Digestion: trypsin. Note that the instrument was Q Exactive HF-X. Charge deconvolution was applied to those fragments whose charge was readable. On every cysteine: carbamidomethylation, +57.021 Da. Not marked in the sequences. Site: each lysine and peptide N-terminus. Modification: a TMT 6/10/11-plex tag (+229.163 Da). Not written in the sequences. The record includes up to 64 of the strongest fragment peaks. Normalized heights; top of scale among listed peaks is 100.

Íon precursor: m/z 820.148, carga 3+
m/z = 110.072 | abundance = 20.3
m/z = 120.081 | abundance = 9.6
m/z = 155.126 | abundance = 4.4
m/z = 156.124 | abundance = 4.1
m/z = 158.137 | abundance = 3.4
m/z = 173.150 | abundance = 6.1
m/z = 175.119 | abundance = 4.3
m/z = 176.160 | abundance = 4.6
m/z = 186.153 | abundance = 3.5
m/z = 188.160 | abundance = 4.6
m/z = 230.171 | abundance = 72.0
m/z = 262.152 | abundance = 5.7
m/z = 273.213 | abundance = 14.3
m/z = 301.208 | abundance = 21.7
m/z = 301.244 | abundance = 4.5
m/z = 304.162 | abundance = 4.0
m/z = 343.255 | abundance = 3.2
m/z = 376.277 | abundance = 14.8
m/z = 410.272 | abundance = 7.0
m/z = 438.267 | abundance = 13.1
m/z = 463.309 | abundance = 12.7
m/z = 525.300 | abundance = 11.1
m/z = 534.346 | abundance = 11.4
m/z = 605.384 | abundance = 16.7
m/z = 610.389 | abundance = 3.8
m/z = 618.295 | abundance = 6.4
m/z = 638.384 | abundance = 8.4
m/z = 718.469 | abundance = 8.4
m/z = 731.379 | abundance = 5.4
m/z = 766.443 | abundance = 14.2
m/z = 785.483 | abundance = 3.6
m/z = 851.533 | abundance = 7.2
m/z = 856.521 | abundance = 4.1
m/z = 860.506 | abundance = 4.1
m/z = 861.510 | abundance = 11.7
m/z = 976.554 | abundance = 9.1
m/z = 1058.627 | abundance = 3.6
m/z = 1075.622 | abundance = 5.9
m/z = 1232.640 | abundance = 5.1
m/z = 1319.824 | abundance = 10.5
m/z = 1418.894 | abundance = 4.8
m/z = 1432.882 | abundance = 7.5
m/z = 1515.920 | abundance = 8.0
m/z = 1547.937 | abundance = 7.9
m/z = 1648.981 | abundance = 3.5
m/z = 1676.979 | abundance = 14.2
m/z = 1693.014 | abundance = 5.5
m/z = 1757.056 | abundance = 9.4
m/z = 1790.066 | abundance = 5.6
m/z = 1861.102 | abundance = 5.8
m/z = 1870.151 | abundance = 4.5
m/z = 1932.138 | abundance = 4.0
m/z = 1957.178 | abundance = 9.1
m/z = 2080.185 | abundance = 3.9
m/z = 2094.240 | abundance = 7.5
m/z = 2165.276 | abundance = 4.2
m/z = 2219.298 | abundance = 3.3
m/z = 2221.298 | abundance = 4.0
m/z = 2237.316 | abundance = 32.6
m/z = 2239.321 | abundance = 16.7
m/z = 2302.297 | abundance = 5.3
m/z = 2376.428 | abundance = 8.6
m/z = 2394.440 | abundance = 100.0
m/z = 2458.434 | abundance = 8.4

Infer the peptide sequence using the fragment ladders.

The neutral mass of the precursor (m/z 820.148, 3+) is 2457.422 Da.

The y ladder begins at 19.018 (water plus a proton) and is read from the C-terminus:
y1 376.277: +357.259 = K(+229.16)
y2 463.309: +87.032 = S
y3 534.346: +71.037 = A
y4 605.384: +71.038 = A
y5 718.469: +113.085 = L/I
y7 976.554: +258.085 = perhaps E + E
y8 1075.622: +99.068 = V
y9 1432.882: +357.260 = K(+229.16)
y11 1693.014: +260.132 = a gap (could be L/I + M(+15.99), or P + Y, in either order)
Remainder from the last y ion to MH+: 765.42 = a gap that this step does not resolve

b fragments, read from the N-terminus, starting with one proton (1.007):
b1 301.208: +300.201 = A with the terminal +229.16
b2 438.267: +137.059 = H
b3 525.300: +87.033 = S
b4 638.384: +113.084 = L/I
b5 766.443: +128.059 = Q

Together the steps give AHSLQ{260.132}KV{258.085}LAASK, with each open stretch written as its mass. L = Leu or Ile.

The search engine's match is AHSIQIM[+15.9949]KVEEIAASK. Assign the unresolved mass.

IM[+15.9949] accounts for the 260.132 gap (calc. 260.119).
EE accounts for the 258.085 gap (calc. 258.085).
The whole peptide comes to 2457.423 Da, against 2457.422 measured.

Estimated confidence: 0.99
Fragment annotation:
110.072	imm. H
230.171	intact tag
273.213	a1
301.208	b1
376.277	y1
410.272	a2
438.267	b2
463.309	y2
525.300	b3
534.346	y3
605.384	y4
610.389	a4
638.384	b4
718.469	y5
766.443	b5
861.510	b6-H2O
976.554	y7
1075.622	y8
1319.824	b8-CH4SO
1418.894	b9-CH4SO
1432.882	y9
1515.920	y10-CH4SO
1547.937	b10-CH4SO
1676.979	b11-CH4SO
1693.014	y11
1757.056	y12-CH4SO
1790.066	b12-CH4SO
1861.102	b13-CH4SO
1870.151	y13-CH4SO
1932.138	b14-CH4SO
1957.178	y14-CH4SO
2094.240	y15-CH4SO
2458.434	parent